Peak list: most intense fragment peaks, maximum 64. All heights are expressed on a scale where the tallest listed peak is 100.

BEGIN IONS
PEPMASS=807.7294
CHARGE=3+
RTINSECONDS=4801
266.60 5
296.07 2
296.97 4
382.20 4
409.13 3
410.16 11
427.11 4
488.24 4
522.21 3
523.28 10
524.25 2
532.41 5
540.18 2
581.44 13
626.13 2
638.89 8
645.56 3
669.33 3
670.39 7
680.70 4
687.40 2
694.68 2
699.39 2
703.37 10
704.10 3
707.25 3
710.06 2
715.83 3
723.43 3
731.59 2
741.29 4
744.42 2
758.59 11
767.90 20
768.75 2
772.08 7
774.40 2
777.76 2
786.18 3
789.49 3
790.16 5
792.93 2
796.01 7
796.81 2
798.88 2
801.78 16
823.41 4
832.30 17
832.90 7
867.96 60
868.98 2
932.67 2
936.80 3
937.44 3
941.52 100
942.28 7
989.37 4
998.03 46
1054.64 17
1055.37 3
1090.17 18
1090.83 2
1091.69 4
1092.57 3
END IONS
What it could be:
#1 QNALLFAEEEDGEAGAEDK[+229.1629]R, very strong
PTMs: a TMT 6/10/11-plex tag on K19
Calculated mass: 2420.1659 Da
Explained intensity: 72%
Bond coverage: 11 of 19
Observed mass: 2420.166 Da
Peak labels:
y2	532.41
y9++	581.44
y10++	638.89
y11++	703.37
y12++	767.90
y13++	832.30
y14++	867.96
y15++	941.52
y16++	998.03
y17++	1054.64
y18++	1090.17
b4	427.11
b6	687.40
b4-NH3	410.16
b5-NH3	523.28
b6-NH3	670.39
b7 or y4-H2O	758.59
p-H2O+++	801.78
b5-NH3 isotope	524.25

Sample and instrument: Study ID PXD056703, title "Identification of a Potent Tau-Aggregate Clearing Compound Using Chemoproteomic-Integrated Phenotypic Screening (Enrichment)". The sample was obtained from Homo sapiens. Experimental condition: strain: SH-SY5Y; material: cell lysate; extract: streptavidin enrichment of probe-labelled proteins. Protease: trypsin. Fragmentation was carried out by CID, with Orbitrap Fusion Lumos as the instrument. MS2 resolution: low (0.5 m/z tolerance).